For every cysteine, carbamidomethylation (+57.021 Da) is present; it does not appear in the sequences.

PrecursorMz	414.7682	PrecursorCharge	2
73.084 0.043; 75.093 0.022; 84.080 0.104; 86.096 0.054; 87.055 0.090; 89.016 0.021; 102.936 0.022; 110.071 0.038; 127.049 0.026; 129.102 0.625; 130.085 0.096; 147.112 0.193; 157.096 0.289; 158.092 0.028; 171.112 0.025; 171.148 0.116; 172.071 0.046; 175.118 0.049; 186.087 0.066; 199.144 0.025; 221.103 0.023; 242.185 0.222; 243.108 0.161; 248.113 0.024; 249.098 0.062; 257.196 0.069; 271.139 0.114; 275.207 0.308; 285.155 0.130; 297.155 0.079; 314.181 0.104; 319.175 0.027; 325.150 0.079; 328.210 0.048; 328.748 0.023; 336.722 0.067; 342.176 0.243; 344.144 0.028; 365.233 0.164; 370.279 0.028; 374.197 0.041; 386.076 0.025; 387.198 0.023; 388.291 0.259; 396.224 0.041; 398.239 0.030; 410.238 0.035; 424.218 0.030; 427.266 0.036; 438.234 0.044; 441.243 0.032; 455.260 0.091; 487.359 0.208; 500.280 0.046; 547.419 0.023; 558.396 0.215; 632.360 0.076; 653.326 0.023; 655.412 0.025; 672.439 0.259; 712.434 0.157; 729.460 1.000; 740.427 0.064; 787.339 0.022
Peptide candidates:
#1 VGNAVLKK - 0.99
Mods: none
Precursor error: -1.3 ppm
Share of listed intensity explained: 82%
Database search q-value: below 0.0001
Stretches of unproven order: none
Marked peaks:
  84.080 imm(K-NH3)
  86.096 imm(L/I)
  87.055 imm(N)
  129.102 a2
  130.085 y1-NH3
  147.112 y1
  157.096 b2
  158.092 internal NA-CO
  171.112 internal AV
  172.071 internal GN
  186.087 internal NA
  242.185 internal LK
  243.108 internal GNA
  257.196 y2-H2O
  271.139 b3
  275.207 y2
  285.155 internal NAV
  314.181 a4
  325.150 b4-NH3
  328.210 y6-NH3 2+
  336.722 y6 2+
  342.176 b4
  365.233 y7 2+
  370.279 y3-H2O
  388.291 y3
  398.239 internal NAVL
  424.218 b5-NH3
  441.243 b5
  487.359 y4
  558.396 y5
  655.412 y6-NH3
  672.439 y6
  712.434 y7-NH3
  729.460 y7

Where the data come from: The sample analysed here came from Prevotella intermedia ATCC 25611 = DSM 20706. The sample: strain: ATCC 25611. The protease here was trypsin. Data acquired on Orbitrap Fusion Lumos.